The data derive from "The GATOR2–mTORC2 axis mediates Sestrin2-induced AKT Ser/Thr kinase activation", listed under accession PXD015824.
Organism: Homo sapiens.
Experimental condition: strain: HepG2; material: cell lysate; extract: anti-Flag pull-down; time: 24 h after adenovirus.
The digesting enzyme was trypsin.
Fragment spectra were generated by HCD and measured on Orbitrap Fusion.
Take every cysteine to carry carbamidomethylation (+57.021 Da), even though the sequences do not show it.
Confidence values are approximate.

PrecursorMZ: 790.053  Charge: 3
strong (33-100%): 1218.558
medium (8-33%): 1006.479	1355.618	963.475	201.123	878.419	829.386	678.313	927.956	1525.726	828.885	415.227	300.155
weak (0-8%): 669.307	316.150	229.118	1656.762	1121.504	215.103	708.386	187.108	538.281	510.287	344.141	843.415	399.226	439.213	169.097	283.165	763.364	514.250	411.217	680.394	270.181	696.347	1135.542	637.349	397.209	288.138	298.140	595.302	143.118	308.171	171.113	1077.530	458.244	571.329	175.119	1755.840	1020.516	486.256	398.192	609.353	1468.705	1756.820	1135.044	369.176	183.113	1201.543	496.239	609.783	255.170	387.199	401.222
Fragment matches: 175.119 -> y1 +R, 595.302 -> y4 +SFW, 696.347 -> y5 +T, 1006.479 -> y7 +YF, 1121.504 -> y8 +D, 1218.558 -> y9 +P, 609.783 -> y9^2, 1355.618 -> y10 +H, 678.313 -> y10^2, 1468.705 -> y11 +L, 1656.762 -> y13 +MG, 828.885 -> y13^2, 1755.840 -> y14 +V, 878.419 -> y14^2, 927.956 -> y15^2 +V, 963.475 -> y16^2 +A, 1077.530 -> y18^2 +N(+0.98)L, 1135.044 -> y19^2 +D, 215.103 -> b2 +VD, 514.250 -> b5 +N(+0.98)LA, 1525.726 -> b14, 1201.543 -> y9-17, 669.307 -> y10-18^2, 496.239 -> b5-18, 1756.820 -> b16-17, 187.108 -> a2, 486.256 -> a5, 143.118 -> int AV-28, 171.113 -> int AV, 201.123 -> int N(+0.98)L-28, 229.118 -> int N(+0.98)L, 270.181 -> int AVV, 288.138 -> int VMG, 300.155 -> int N(+0.98)LA, 308.171 -> int GLH, 399.226 -> int N(+0.98)LAV, 401.222 -> int AVVM, 439.213 -> int MGLH, 829.386 -> y13^2 iso1, 1135.542 -> y19^2 iso1
Matches: {"VDN(+0.98)LAVVMGLHPDYFTSFWR": 0.90}
PTMs: deamidation on N3
Formula: C111H158N26O30S
Monoisotopic mass: 2367.1358 Da
Backbone bonds with an ion: 15 of 19
Source protein: Sestrin-2 (SESN2, P58004)
Location: 76-95
Observed mass: 2367.137 Da